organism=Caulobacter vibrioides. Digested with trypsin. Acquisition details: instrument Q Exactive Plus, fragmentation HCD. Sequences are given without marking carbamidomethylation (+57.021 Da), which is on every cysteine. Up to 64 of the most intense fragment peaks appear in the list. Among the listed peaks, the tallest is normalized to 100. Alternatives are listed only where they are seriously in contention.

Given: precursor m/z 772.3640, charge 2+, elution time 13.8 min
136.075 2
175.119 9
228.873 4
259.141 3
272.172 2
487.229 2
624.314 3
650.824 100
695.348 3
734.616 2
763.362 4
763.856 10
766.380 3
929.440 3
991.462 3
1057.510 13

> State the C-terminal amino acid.
Arginine (R).

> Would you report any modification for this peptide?
No reportable modification.

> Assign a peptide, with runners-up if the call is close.
* AGDSRGAYAAAYNTR (prob. 0.99)

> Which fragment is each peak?
136.075 -> Y immonium | 175.119 -> y1 | 259.141 -> y2-NH3 | 487.229 -> b5 | 624.314 -> y5 | 650.824 -> y12 2+ | 695.348 -> y6 | 763.362 -> precursor-H2O 2+ | 763.856 -> precursor-NH3 2+ | 766.380 -> y7 | 929.440 -> y8 | 991.462 -> b11 | 1057.510 -> y10

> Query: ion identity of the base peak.
The ion at m/z 650.824 is y12 2+, corresponding to the last 12 residues (SRGAYAAAYNTR), charge 2+.

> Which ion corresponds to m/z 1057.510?
m/z 1057.510 corresponds to y10, i.e. the last 10 residues (GAYAAAYNTR), charge 1+.

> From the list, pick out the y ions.
y1, y5, y6, y7, y8, y10 and y12.